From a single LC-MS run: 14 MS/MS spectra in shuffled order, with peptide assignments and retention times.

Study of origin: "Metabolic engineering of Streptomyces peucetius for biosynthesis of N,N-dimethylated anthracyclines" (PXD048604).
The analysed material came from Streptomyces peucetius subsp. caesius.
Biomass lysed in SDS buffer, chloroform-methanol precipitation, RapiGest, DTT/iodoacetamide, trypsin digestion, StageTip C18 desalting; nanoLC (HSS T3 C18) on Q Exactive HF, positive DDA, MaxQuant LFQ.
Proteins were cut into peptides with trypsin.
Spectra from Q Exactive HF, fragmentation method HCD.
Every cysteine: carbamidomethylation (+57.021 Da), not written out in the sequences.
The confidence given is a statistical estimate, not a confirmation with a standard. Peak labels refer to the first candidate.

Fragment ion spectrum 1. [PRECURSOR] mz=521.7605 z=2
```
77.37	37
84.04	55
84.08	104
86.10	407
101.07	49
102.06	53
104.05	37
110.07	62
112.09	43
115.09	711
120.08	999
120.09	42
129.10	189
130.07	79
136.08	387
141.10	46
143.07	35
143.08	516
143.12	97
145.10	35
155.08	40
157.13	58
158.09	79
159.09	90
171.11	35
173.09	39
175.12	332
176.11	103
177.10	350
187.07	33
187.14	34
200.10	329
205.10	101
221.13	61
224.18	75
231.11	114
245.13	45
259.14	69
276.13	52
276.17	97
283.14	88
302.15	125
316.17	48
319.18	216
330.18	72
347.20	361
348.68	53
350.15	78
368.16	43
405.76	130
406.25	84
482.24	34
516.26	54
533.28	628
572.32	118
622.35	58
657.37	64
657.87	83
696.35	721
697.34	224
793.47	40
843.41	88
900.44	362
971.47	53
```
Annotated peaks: y1 +R = 175.12, y2 +T = 276.17, y3 +A = 347.20, y4 +W = 533.28, y5 +Y = 696.35, y5^2+ = 348.68, y6 +F = 843.41, y7 +G = 900.44, y8 +A = 971.47, b2 +AA = 143.08, b3 +G = 200.10, y1-NH3 = 158.09, y2-NH3 = 259.14, y3-NH3 = 330.18, y4-NH3 = 516.26, a2 = 115.09, internal AT-CO = 145.10, internal AT-H2O = 155.08, internal AT = 173.09, internal GF-CO = 177.10, internal GF = 205.10, internal AGF = 276.13, internal YW = 350.15, internal GFY = 368.16, immonium R-NH3 = 112.09, immonium F = 120.08, immonium Y = 136.08, immonium W = 159.09
Proposed peptide: AAGFYWATR, firm
Recorded at 43.4 min

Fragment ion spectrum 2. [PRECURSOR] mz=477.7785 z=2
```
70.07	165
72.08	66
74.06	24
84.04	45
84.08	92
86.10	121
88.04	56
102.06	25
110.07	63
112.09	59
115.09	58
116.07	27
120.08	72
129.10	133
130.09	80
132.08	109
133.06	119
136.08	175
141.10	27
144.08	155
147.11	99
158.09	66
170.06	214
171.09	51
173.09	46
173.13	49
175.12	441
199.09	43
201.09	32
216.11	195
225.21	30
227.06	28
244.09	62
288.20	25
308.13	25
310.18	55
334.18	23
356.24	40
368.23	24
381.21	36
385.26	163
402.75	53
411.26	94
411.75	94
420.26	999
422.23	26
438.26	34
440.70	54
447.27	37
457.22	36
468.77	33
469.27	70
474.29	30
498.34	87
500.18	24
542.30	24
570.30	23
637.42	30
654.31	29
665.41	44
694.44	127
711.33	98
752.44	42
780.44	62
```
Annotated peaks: y1 +R = 175.12, y2 +L = 288.20, y3 +P = 385.26, y4 +L = 498.34, y6^2+ +GR = 356.24, y7^2+ +Q = 420.26, b2 +DQ = 244.09, b4 +GR = 457.22, b5 +L = 570.30, b6^2+ +P = 334.18, b7 +L = 780.44, y1-NH3 = 158.09, y3-NH3 = 368.23, y6-NH3 = 694.44, y7-NH3^2+ = 411.75, b2-NH3 = 227.06, a1 = 88.04, a7 = 752.44, p-H2O^2+ = 468.77, p-NH3^2+ = 469.27, immonium P = 70.07, immonium Q-NH3 = 84.04, immonium L/I = 86.10, immonium R-NH3 = 112.09
Proposed peptide: DQGRLPLR, firm
Recorded at 25.4 min

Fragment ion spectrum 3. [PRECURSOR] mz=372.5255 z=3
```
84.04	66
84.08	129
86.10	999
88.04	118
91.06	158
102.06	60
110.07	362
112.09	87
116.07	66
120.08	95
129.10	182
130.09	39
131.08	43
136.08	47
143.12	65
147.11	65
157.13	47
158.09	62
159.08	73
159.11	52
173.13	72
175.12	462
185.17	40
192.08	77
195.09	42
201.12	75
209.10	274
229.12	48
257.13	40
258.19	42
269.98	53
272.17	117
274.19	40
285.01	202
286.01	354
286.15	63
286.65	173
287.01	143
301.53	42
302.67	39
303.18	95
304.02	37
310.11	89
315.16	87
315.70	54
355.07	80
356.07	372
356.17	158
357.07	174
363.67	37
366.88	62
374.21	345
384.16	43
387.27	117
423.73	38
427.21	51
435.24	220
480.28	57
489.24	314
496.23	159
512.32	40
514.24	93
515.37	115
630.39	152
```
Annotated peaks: y1 +R = 175.12, y2 +Q = 303.18, y3 +A = 374.21, y4 +D = 489.24, b2 +AH = 209.10, b3 +F = 356.17, b4 +A = 427.21, b5 +S = 514.24, y1-NH3 = 158.09, y2-NH3 = 286.15, b5-H2O = 496.23, internal AS-CO = 131.08, internal AS = 159.08, internal SL-CO = 173.13, internal SL = 201.12, internal LD = 229.12, immonium Q-NH3 = 84.04, immonium L/I = 86.10, immonium D = 88.04, immonium H = 110.07, immonium R-NH3 = 112.09, immonium F = 120.08
Proposed peptide: AHFASLDAQR, firm
Recorded at 25.4 min

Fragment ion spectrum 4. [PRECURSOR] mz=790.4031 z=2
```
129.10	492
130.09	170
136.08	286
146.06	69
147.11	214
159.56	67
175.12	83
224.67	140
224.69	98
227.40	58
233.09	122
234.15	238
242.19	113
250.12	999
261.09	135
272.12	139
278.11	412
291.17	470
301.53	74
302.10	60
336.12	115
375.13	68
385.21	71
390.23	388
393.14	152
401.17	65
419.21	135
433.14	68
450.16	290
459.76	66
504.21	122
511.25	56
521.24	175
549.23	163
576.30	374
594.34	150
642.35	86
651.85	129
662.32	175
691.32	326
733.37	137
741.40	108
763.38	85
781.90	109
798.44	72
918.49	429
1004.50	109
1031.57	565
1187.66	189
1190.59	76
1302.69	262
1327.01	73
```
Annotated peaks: y1 +K = 147.11, y2 +S = 234.15, y3 +G = 291.17, y4 +V = 390.23, y6 +GE = 576.30, y7 +D = 691.32, y9 +KV = 918.49, y9^2+ = 459.76, y10 +L = 1031.57, y12 +GV = 1187.66, y12^2+ = 594.34, y13 +D = 1302.69, y13^2+ = 651.85, y14^2+ +Y = 733.37, b2 +NY = 278.11, b3 +D = 393.14, b4 +G = 450.16, b5 +V = 549.23, b6 +L = 662.32, b9 +KVD = 1004.50, y1-H2O = 129.10, y1-NH3 = 130.09, b2-NH3 = 261.09, b3-H2O = 375.13, b4-NH3 = 433.14, a2 = 250.12, a5 = 521.24, p-NH3^2+ = 781.90, internal LK = 242.19, internal DGV = 272.12, internal DGE = 302.10, internal YDG = 336.12, internal DGVL = 385.21, internal VDGE = 401.17, immonium Y = 136.08
Proposed peptide: NYDGVLKVDGEVGSK, firm
Recorded at 34.6 min

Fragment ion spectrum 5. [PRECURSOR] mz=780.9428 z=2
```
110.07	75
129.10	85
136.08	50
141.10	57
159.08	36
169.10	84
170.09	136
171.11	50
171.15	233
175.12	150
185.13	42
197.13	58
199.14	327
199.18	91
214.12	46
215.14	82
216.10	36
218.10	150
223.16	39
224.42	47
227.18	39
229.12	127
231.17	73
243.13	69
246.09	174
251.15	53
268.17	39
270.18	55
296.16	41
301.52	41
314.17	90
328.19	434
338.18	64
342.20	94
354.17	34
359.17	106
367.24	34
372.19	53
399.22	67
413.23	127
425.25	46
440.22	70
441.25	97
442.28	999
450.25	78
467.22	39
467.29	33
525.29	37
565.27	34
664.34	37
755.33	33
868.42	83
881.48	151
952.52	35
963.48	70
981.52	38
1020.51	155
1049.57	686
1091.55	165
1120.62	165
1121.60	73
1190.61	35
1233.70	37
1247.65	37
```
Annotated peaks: y1 +R = 175.12, y4 +PGL = 442.28, y8 = 881.48, y8^2+ = 441.25, y9 +A = 952.52, y10 +P = 1049.57, y10^2+ = 525.29, y11 +A = 1120.62, y12 +I = 1233.70, b2 +VV = 199.14, b3 +E = 328.19, y4-NH3 = 425.25, a2 = 171.15, internal AP-CO = 141.10, internal AP = 169.10, internal GL = 171.11, internal IA = 185.13, internal EI-CO = 215.14, internal VE = 229.12, internal EI = 243.13, internal PGL = 268.17, internal EIA-H2O = 296.16, internal EIA = 314.17, internal VEI = 342.20, internal PNLD = 440.22
Proposed peptide: VVEIAPAPNLDPGLR, firm
Probable co-eluting peptide: VNTGVAGGEIVDAFGR (2+), giving b2 = 214.12, b4 = 372.19, y4 = 450.25, y5 = 565.27, y6 = 664.34, y10 = 1020.51, y11 = 1091.55, y12 = 1190.61
Recorded at 48.6 min

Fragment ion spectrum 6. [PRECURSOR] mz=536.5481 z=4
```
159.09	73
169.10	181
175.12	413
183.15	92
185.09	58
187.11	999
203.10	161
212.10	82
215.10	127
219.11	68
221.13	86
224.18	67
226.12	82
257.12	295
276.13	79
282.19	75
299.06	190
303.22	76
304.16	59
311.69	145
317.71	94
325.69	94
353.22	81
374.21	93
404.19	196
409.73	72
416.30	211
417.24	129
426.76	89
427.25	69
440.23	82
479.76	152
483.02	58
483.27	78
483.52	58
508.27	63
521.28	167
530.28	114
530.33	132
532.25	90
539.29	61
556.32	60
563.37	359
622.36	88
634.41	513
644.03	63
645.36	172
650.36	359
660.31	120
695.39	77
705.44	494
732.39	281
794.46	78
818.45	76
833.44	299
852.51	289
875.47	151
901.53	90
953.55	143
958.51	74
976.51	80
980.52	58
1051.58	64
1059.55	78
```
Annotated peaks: y1 +R = 175.12, y2 +K = 303.22, y3 +L = 416.30, y4 +F = 563.37, y4^2+ = 282.19, y5 +A = 634.41, y5^2+ = 317.71, y6 +A = 705.44, y6^2+ = 353.22, y7 +F = 852.51, y7^2+ = 426.76, y8 +T = 953.55, y10^2+ +GT = 556.32, y12^3+ +PA = 427.25, y18^4+ = 483.02, b2 +DV = 215.10, b10-NH3^2+ = 508.27, b19-NH3^2+ = 976.51, a2 = 187.11, internal PA = 169.10, internal TT-H2O = 185.09, internal TT = 203.10, internal FA = 219.11, internal PAG = 226.12, internal PADR = 440.23, internal PADRPL = 650.36, y18^4+ isotope = 483.27, y18^4+ 2nd isotope = 483.52
Proposed peptide: DVPADRPLPAGTTFAAFLKR, firm
Recorded at 54.2 min

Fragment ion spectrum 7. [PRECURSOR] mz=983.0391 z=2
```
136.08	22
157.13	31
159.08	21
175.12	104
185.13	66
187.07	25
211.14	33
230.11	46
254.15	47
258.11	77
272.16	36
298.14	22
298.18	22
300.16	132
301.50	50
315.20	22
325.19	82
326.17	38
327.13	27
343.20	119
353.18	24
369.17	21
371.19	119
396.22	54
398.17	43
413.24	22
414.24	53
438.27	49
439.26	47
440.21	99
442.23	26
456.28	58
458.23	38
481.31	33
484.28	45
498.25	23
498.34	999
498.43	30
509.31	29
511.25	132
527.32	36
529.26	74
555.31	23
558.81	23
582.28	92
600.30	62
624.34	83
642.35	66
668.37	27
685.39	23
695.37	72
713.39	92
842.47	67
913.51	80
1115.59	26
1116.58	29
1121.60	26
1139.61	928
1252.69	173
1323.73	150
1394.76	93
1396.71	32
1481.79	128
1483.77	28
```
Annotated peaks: y1 +R = 175.12, y4 +PLL = 498.34, y8 = 842.47, y9 +A = 913.51, y11 +PE = 1139.61, y12 +L = 1252.69, y13 +A = 1323.73, y14 +A = 1394.76, y15 +S = 1481.79, b2 +LA = 185.13, b3 +D = 300.16, b4 +A = 371.19, b5 +L = 484.28, b7 +SA = 642.35, b8 +A = 713.39, y4-NH3 = 481.31, y11-H2O = 1121.60, b4-H2O = 353.18, b7-H2O = 624.34, b8-H2O = 695.37, a2 = 157.13, a3 = 272.16, a4 = 343.20, a5 = 456.28, a8 = 685.39, internal SA = 159.08, internal AD = 187.07, internal LP = 211.14, internal SAA = 230.11, internal ADA = 258.11, internal PEA = 298.14, internal DPL = 326.17, internal DPLL = 439.26
Proposed peptide: LADALSAALPEAGTADPLLR, firm
Recorded at 60.5 min

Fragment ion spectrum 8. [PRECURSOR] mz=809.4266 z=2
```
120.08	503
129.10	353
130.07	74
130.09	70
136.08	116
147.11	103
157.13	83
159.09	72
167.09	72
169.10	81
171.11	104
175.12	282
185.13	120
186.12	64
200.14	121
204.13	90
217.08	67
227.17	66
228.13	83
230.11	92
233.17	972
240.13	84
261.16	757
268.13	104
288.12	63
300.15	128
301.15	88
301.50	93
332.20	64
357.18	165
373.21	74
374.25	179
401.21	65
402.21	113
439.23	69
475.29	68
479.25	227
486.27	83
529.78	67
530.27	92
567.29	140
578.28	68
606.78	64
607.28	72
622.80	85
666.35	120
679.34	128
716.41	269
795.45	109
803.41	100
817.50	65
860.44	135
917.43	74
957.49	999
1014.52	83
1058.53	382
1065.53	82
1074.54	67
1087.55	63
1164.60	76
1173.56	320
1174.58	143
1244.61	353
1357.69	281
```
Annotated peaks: y1 +R = 175.12, y3 +YT = 439.23, y4 +Q = 567.29, y5 +V = 666.35, y6 +H = 803.41, y7 +G = 860.44, y8 +P = 957.49, y8^2+ = 479.25, y9 +T = 1058.53, y9^2+ = 529.78, y10 +D = 1173.56, y11 +A = 1244.61, y11^2+ = 622.80, y12 +L = 1357.69, y12^2+ = 679.34, b2 +FI = 261.16, b3 +L = 374.25, y10-H2O^2+ = 578.28, a2 = 233.17, internal LA-CO = 157.13, internal LA = 185.13, internal VQ-CO = 200.14, internal DT = 217.08, internal IL = 227.17, internal VQ = 228.13, internal ADT = 288.12, internal LAD = 300.15, internal LADT = 401.21, immonium F = 120.08, immonium Y = 136.08
Proposed peptide: FILADTPGHVQYTR, firm
Recorded at 40.2 min

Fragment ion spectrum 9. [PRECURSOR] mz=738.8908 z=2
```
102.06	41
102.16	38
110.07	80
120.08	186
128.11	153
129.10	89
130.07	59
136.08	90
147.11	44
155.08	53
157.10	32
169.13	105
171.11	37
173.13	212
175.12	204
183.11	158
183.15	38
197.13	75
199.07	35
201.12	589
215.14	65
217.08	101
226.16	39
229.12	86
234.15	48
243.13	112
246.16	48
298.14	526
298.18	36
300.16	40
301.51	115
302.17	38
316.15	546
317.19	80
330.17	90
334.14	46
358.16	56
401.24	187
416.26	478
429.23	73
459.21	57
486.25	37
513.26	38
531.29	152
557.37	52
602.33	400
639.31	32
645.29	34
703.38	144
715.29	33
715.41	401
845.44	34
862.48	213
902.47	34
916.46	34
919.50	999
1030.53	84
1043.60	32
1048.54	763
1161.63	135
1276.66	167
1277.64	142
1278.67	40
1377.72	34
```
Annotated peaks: y1 +R = 175.12, y2 +A = 246.16, y3 +A = 317.19, y4 +V = 416.26, y5 +D = 531.29, y6 +A = 602.33, y7 +L = 715.41, y8 +F = 862.48, y9 +G = 919.50, y10 +E = 1048.54, y11 +I = 1161.63, y12 +D = 1276.66, y13 +T = 1377.72, b2 +VT = 201.12, b3 +D = 316.15, b4 +I = 429.23, y3-NH3 = 300.16, y8-NH3 = 845.44, y9-NH3 = 902.47, y10-H2O = 1030.53, b2-H2O = 183.11, b3-H2O = 298.14, a2 = 173.13, a4 = 401.24, internal VA = 171.11, internal TD-H2O = 199.07, internal IE-CO = 215.14, internal TD = 217.08, internal DI = 229.12, internal IE = 243.13, internal TDI = 330.17, internal EGF = 334.14, internal DIE = 358.16, internal TDIE = 459.21, immonium E = 102.06, immonium F = 120.08
Proposed peptide: VTDIEGFLADVAAR, firm
Recorded at 64.3 min

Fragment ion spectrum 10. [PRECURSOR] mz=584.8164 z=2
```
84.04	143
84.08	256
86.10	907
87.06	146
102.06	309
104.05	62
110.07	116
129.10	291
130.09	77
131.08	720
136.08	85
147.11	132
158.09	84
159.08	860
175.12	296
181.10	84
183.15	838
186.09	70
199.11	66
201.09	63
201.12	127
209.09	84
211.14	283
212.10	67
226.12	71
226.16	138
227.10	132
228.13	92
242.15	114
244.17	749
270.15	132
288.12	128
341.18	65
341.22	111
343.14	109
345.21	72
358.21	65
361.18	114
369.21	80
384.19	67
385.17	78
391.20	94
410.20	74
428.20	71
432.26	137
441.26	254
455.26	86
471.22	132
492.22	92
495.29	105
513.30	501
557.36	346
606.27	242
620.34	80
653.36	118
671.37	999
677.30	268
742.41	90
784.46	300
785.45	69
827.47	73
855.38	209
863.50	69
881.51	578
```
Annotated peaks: y1 +K = 147.11, y2 +P = 244.17, y3 +T = 345.21, y5 +PA = 513.30, y7 +SA = 671.37, y8 +I = 784.46, y9 +P = 881.51, y9^2+ = 441.26, b2 +SA = 159.08, b3 +E = 288.12, b4 +P = 385.17, y1-H2O = 129.10, y1-NH3 = 130.09, y2-H2O = 226.16, y5-H2O = 495.29, y9-H2O = 863.50, y9-H2O^2+ = 432.26, a2 = 131.08, internal TP-H2O = 181.10, internal PI-CO = 183.15, internal TP = 199.11, internal AE = 201.09, internal IS = 201.12, internal EP-H2O = 209.09, internal PI = 211.14, internal EP = 227.10, internal PAT = 270.15, internal APAT = 341.18, internal PISA = 369.21, immonium E-H2O = 84.04, immonium K-NH3 = 84.08, immonium L/I = 86.10, immonium E = 102.06
Proposed peptide: SAEPISAPATPK, firm
Recorded at 27.3 min

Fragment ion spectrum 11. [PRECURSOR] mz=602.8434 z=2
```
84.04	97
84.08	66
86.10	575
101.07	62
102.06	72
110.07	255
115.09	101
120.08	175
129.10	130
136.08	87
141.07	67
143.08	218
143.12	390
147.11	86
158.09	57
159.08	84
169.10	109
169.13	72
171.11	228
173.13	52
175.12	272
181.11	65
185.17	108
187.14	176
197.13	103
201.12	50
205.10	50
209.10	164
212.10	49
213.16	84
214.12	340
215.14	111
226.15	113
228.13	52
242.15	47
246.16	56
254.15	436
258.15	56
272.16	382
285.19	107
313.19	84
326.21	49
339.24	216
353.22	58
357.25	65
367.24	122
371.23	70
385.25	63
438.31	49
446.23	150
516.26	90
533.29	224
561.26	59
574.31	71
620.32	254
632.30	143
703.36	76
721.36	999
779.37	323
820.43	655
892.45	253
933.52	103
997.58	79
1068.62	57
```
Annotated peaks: y1 +R = 175.12, y4 +PNF = 533.29, y5 +S = 620.32, y6 +T = 721.36, y7 +V = 820.43, y8 +L = 933.52, b2 +LG = 171.11, b3 +T = 272.16, b4 +L = 385.25, y1-NH3 = 158.09, y4-NH3 = 516.26, y6-H2O = 703.36, b3-H2O = 254.15, b4-H2O = 367.24, a2 = 143.12, a4 = 357.25, internal GT-H2O = 141.07, internal GT = 159.08, internal VT-CO = 173.13, internal LV-CO = 185.17, internal TL-CO = 187.14, internal TL-H2O = 197.13, internal VT = 201.12, internal PN = 212.10, internal LV = 213.16, internal TL = 215.14, internal GTLV = 371.23, immonium L/I = 86.10, immonium F = 120.08
Proposed peptide: LGTLVTSPNFR, good
Recorded at 42.1 min

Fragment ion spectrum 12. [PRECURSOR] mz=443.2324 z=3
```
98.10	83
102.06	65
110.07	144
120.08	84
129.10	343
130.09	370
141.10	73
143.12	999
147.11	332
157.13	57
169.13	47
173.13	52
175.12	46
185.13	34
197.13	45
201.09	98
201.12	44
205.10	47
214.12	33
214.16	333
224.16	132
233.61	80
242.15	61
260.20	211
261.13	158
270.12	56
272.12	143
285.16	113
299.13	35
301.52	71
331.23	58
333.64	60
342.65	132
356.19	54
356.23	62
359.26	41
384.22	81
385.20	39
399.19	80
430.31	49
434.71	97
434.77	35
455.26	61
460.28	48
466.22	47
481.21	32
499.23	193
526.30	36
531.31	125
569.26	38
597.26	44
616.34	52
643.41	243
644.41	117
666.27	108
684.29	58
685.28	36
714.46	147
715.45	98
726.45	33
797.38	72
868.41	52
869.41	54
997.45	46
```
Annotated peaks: y1 +K = 147.11, y2 +L = 260.20, y3 +A = 331.23, y4 +E = 460.28, y5 +A = 531.31, b3^2+ +HRD = 205.10, b4 +G = 466.22, b4^2+ = 233.61, b5 +M = 597.26, b5^2+ = 299.13, b6 +S = 684.29, b6^2+ = 342.65, b7 +L = 797.38, b7^2+ = 399.19, b8 +A = 868.41, b8^2+ = 434.71, b9 +E = 997.45, b9^2+ = 499.23, y1-H2O = 129.10, y1-NH3 = 130.09, b6-H2O^2+ = 333.64, a5 = 569.26, internal AEA = 272.12, immonium E = 102.06, immonium H = 110.07
Proposed peptide: HRDGMSLAEALK, firm
Recorded at 33.0 min

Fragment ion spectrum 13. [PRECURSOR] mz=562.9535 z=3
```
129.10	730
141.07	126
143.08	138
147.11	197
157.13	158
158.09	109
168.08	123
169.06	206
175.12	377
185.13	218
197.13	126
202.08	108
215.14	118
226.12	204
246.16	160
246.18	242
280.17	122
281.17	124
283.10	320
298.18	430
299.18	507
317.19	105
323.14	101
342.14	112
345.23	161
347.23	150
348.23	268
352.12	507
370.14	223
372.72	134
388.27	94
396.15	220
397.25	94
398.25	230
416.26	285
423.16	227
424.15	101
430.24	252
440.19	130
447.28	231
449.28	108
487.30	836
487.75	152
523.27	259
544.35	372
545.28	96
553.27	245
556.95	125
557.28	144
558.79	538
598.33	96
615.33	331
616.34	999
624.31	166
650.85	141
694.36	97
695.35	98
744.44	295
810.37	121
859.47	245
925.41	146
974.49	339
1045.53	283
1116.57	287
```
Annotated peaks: y1 +R = 175.12, y2 +A = 246.16, y3 +V = 345.23, y4 +A = 416.26, y5 +A = 487.30, y6 +E = 616.34, y7 +K = 744.44, y7^2+ = 372.72, y8 +D = 859.47, y8^2+ = 430.24, y9 +D = 974.49, y9^2+ = 487.75, y10 +A = 1045.53, y10^2+ = 523.27, y11 +A = 1116.57, y11^2+ = 558.79, y12^2+ +L = 615.33, y13^2+ +A = 650.85, y14^2+ +S = 694.36, y4-H2O = 398.25, y6-H2O = 598.33, b2-H2O = 168.08, b2-NH3 = 169.06, b3-NH3 = 283.10, b4-NH3 = 370.14, b5-H2O = 440.19, b6-H2O = 553.27, b7-H2O = 624.31, b8-H2O = 695.35, b9-H2O = 810.37, b10-H2O = 925.41, a2 = 158.09, p-H2O^3+ = 556.95, p-NH3^3+ = 557.28, internal AA = 143.08, internal AL-CO = 157.13, internal AL = 185.13, internal NS = 202.08
Proposed peptide: QGNSALAADDKEAAVAR, firm
Recorded at 23.6 min

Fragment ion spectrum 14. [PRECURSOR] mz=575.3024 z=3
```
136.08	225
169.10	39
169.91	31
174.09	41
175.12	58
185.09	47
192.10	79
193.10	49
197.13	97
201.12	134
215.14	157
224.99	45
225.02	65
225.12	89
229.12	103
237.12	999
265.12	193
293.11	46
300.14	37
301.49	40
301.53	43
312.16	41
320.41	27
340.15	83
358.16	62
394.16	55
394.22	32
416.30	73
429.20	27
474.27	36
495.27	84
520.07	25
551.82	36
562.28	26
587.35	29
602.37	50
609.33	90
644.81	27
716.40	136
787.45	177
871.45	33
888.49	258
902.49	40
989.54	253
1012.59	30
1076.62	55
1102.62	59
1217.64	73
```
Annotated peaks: y1 +R = 175.12, y3 +KL = 416.30, y5 +AD = 602.37, y6 +N = 716.40, y7 +A = 787.45, y8 +T = 888.49, y9 +T = 989.54, y9^2+ = 495.27, y10 +L = 1102.62, y10^2+ = 551.82, y11 +D = 1217.64, y11^2+ = 609.33, b2 +TY = 265.12, b3 +E = 394.16, y8-NH3 = 871.45, a2 = 237.12, internal LT-H2O = 197.13, internal ID-CO = 201.12, internal LT = 215.14, internal ID = 229.12, internal YE = 293.11, internal EID-H2O = 340.15, internal EID = 358.16, immonium Y = 136.08
Proposed peptide: TYEIDLTTANADKLR, firm
Recorded at 41.5 min